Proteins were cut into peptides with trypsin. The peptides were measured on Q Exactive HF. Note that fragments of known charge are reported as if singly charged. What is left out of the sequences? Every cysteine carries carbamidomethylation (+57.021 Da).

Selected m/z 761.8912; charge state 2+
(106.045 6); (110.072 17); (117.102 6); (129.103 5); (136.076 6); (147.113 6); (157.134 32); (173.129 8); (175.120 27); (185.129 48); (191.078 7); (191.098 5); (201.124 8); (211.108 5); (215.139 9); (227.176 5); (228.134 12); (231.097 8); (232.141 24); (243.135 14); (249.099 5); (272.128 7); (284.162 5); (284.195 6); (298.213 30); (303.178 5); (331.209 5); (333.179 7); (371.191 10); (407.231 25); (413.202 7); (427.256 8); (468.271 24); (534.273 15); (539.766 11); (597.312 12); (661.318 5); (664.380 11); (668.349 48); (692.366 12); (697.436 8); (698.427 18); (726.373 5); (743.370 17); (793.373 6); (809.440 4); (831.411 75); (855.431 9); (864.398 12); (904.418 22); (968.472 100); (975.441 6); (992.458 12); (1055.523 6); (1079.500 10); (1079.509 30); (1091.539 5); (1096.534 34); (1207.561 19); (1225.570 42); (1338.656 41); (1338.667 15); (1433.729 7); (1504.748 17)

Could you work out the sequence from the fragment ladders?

Precursor: m/z 761.8912; charge: 2+; neutral mass: 1521.768 Da.

Stepping through the y ions from the C-terminus, beginning from water plus a proton (19.018):
y1 175.120: +156.102 = R
y2 232.141: +57.021 = G
y3 331.209: +99.068 = V
y4 468.271: +137.062 = H
y5 597.312: +129.041 = E
y6 668.349: +71.037 = A
y7 831.411: +163.062 = Y
y8 968.472: +137.061 = H
y9 1096.534: +128.062 = Q
y10 1225.570: +129.036 = E
y11 1338.656: +113.086 = L/I
Gap from the last y ion to MH+: 184.12 = possibly A + L/I

b series, N-terminal residue first, counted from a proton (1.007):
b2 185.129: +184.122 = possibly A + L/I
b3 298.213: +113.084 = L/I
b4 427.256: +129.043 = E
b6 692.366: +265.110 = possibly H + Q
b7 855.431: +163.065 = Y
b9 1055.523: +200.092 = possibly A + E

The steps fix [184.122 Da]LEQHYAEHVGR, where a mass stands for residues that they leave open. Mass does not tell L from I, so L stands for either.

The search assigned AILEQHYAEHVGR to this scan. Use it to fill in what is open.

184.122 Da is AI, whose residues add up to 184.121.
Peptide mass: 1521.769 Da (calculated).

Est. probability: 0.99
Identified fragments: 110.07 [Imm-H], 136.08 [Imm-Y], 157.13 [a2+], 175.12 [y1+], 185.13 [b2+], 215.14 [internal LE-CO], 227.18 [internal IL], 232.14 [y2+], 243.14 [internal LE], 298.21 [b3+], 331.21 [y3+], 371.19 [internal LEQ], 427.26 [b4+], 468.27 [y4+], 539.77 [y9-H2O++], 597.31 [y5+], 661.32 [y11-NH3++], 664.38 [a6+], 668.35 [y6+], 692.37 [b6+], 726.37 [y12++], 831.41 [y7+], 855.43 [b7+], 968.47 [y8+], 1055.52 [b9+], 1079.50 [y9-NH3+], 1096.53 [y9+], 1207.56 [y10-H2O+], 1225.57 [y10+], 1338.66 [y11+], 1433.73 [y12-H2O+]